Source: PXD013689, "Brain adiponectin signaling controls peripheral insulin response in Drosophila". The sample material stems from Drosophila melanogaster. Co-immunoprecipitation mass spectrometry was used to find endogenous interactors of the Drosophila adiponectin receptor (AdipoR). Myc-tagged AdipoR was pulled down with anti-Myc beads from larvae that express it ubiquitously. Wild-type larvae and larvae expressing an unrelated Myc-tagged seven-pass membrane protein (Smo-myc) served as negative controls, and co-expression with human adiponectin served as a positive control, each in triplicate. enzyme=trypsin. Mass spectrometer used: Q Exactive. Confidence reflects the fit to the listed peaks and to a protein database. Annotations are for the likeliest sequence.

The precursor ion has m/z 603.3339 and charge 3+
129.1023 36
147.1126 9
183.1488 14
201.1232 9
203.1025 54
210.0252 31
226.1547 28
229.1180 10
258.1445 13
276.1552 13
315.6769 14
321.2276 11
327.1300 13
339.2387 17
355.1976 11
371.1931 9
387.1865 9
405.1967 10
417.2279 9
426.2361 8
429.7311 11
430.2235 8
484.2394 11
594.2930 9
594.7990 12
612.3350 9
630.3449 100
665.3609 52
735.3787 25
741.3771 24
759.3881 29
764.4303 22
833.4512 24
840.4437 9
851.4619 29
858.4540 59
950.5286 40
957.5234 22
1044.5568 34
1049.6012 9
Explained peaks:
ion	m/z
y1	147.1126
y2	276.1552
y3	405.1967
y3^2	203.1025
y5	630.3449
y5^2	315.6769
y6	759.3881
y7	858.4540
y7^2	429.7311
y8	957.5234
y9	1044.5568
y13^2	735.3787
y15^2	840.4437
b2	226.1547
b3	339.2387
b6	665.3609
b7	764.4303
b8	851.4619
b8^2	426.2361
b9	950.5286
b10	1049.6012
y1-18	129.1023
y2-18	258.1445
y3-18	387.1865
y5-18	612.3350
y6-18	741.3771
y6-18^2	371.1931
b3-18	321.2276
b8-18	833.4512
b8-18^2	417.2279
internal VE-28	201.1232
internal VE	229.1180
internal PDN	327.1300
internal EPK	355.1976
internal EPKE	484.2394
Call: KPLPDNVSVVEPKEEK - 99%
Modified residues: none
Bond coverage: 12 of 15